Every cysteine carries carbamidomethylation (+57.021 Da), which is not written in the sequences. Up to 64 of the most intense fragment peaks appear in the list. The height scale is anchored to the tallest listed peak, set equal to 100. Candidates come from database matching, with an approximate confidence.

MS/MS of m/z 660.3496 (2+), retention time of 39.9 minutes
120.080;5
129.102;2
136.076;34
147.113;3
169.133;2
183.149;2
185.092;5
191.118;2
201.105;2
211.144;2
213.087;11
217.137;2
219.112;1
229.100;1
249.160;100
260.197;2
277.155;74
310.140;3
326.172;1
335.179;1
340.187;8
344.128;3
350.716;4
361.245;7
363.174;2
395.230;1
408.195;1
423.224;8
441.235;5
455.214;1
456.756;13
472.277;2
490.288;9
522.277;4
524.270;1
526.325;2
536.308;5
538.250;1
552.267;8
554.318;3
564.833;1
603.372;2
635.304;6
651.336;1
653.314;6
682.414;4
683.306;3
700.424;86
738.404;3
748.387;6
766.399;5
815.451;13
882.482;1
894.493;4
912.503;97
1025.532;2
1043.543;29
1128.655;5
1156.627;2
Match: YLMPDPIETLK (99%)
Modifications: none; Formula: C61H98N12O18S; Precursor error: +0.3 ppm; Explained intensity: 91%; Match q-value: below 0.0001; Protein's organism: Flavobacterium johnsoniae; Observed mass: 1318.685 Da
Peak labels: 147.11 [y1] | 260.20 [y2] | 361.25 [y3] | 490.29 [y4] | 603.37 [y5] | 700.42 [y6] | 350.72 [y6 2+] | 815.45 [y7] | 912.50 [y8] | 456.76 [y8 2+] | 1043.54 [y9] | 522.28 [y9 2+] | 1156.63 [y10] | 277.16 [b2] | 408.20 [b3] | 129.10 [y1-H2O] | 472.28 [y4-H2O] | 682.41 [y6-H2O] | 894.49 [y8-H2O] | 1025.53 [y9-H2O] | 249.16 [a2] | 183.15 [int. PI-CO] | 185.09 [int. PD-CO] | 201.11 [int. MP-CO] | 211.14 [int. PI] | 213.09 [int. PD] | 229.10 [int. MP] | 310.14 [int. PDP] | 326.17 [int. DPI] | 340.19 [int. PIE] | 344.13 [int. MPD] | 423.22 [int. PDPI] | 441.24 [int. PIET] | 455.21 [int. DPIE] | 552.27 [int. PDPIE] | 554.32 [int. PIETL] | 653.31 [int. PDPIET] | 136.08 [immonium Y]

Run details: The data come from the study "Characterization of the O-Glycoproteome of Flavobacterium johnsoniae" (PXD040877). Organism of origin: Flavobacterium johnsoniae UW101. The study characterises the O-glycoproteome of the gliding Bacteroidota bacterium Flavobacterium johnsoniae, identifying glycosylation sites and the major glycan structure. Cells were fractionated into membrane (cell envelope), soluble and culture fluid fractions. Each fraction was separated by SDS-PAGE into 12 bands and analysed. Sample conditions: strain: UW101; extract: SDS-PAGE gel bands, trypsin digest. Digestion of the proteins employed trypsin. Instrument: Orbitrap Fusion Lumos.